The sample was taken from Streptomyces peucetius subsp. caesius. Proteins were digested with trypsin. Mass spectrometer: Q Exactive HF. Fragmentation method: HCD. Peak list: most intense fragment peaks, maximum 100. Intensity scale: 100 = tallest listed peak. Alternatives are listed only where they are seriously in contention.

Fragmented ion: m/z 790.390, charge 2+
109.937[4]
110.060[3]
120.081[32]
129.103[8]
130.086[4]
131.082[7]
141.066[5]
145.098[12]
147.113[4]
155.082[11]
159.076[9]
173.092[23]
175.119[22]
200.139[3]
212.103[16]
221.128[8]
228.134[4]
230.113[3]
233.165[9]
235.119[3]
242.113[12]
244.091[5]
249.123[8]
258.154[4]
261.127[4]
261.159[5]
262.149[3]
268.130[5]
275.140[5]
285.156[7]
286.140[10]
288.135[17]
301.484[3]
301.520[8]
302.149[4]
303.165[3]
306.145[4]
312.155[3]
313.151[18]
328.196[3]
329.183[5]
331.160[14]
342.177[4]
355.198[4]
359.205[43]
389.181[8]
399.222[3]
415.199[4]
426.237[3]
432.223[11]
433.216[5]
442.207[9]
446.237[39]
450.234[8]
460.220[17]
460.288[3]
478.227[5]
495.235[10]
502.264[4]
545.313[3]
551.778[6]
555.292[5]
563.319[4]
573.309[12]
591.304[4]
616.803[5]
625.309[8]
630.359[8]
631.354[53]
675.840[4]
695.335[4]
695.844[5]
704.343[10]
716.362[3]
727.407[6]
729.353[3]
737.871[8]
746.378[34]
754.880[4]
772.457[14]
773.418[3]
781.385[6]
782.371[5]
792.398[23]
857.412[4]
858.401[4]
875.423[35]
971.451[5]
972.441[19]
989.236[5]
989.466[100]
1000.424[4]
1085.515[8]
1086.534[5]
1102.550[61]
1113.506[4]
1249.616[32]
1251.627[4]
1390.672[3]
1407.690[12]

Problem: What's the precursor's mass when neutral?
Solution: Result 1578.765 Da; calc: (m/z − 1.00728) × 2.

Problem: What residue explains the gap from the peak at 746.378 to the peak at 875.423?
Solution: The separation is 129.045, consistent with glutamate (E) at residue mass 129.043.

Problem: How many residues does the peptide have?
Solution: 14 residues in total.

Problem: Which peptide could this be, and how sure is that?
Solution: ATGTFLNEDK[Carbamidomethyl]SPSR (confidence 90%)

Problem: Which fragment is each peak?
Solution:
imm. F: 120.081
int TG-CO: 131.082
int TG-H2O: 141.066
a2: 145.098
b2-H2O: 155.082
int TG: 159.076
b2: 173.092
y1: 175.119
int LN-CO: 200.139
b3-H2O: 212.103
int TF-CO: 221.128
int LN: 228.134
b3: 230.113
int FL-CO: 233.165
int NE: 244.091
int TF: 249.123
int FL: 261.159
y2: 262.149
int GTF-H2O: 288.135
a4: 303.165
int GTF: 306.145
b4-H2O: 313.151
b4: 331.160
y3-NH3: 342.177
y3: 359.205
y4: 446.237
a5: 450.234
b5-H2O: 460.220
b5: 478.227
y8^2: 495.235
y9^2: 551.778
b6-H2O: 573.309
y10-NH3^2: 616.803
y10^2: 625.309
y5: 631.354
y11^2: 675.840
y12-H2O^2: 695.335
y12-NH3^2: 695.844
y12^2: 704.343
y6-NH3: 729.353
y6: 746.378
y13^2: 754.880
parent-H2O^2: 781.385
y7-H2O: 857.412
y7-NH3: 858.401
y7: 875.423
y8-H2O: 971.451
y8-NH3: 972.441
y8: 989.466
y9-NH3: 1085.515
y9: 1102.550
y10: 1249.616
y12-NH3: 1390.672
y12: 1407.690

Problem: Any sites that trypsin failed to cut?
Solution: None were missed.

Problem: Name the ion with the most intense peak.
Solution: The peak at m/z 989.466 is y8: the last 8 residues (NEDKSPSR), charge 1+.